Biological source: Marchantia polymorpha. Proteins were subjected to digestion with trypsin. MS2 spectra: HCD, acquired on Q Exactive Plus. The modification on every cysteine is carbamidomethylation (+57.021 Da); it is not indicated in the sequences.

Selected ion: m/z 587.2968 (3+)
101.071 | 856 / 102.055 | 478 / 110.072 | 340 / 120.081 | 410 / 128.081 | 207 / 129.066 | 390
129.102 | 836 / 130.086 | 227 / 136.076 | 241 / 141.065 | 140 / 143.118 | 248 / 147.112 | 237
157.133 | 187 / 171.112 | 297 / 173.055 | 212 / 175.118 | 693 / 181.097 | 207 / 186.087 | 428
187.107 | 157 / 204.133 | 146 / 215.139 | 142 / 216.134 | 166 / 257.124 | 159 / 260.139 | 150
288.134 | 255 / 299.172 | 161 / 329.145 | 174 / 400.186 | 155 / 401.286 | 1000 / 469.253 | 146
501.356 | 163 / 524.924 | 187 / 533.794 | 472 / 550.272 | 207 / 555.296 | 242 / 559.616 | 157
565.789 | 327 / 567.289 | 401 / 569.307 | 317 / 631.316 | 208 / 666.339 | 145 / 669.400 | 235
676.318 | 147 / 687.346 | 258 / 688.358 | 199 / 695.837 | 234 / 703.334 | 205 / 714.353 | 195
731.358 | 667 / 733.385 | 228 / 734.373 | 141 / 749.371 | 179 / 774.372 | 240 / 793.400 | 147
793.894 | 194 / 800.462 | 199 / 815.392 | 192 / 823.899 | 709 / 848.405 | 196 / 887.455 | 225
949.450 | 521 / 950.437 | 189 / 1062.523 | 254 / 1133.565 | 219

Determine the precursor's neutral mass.
Taking the proton mass 1.00728 off the m/z and then multiplying by 3 gives 1758.869 Da.

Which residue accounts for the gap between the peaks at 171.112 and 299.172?
Gap: 128.060 | Match: glutamine (Q) | Residue mass: 128.059

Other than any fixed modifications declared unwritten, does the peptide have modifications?
Modifications to report: none.

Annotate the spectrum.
{"147.112": "y1 +K", "733.385": "y6", "848.405": "y7 +D", "949.450": "y8 +T", "1062.523": "y9 +L", "1133.565": "y10 +A", "567.289": "y10^2+", "631.316": "y11^2+ +Q", "695.837": "y12^2+ +E", "731.358": "y13^2+ +A", "823.899": "y15^2+ +GQ", "171.112": "b2 +IG", "299.172": "b3 +Q", "129.102": "y1-H2O", "130.086": "y1-NH3", "815.392": "y15-NH3^2+", "143.118": "a2", "257.124": "int(GQA)", "329.145": "int(QAE)", "101.071": "imm. Q", "102.055": "imm. E"}

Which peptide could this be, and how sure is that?
IGQAEQALTDAQACRK
Posterior probability: 99%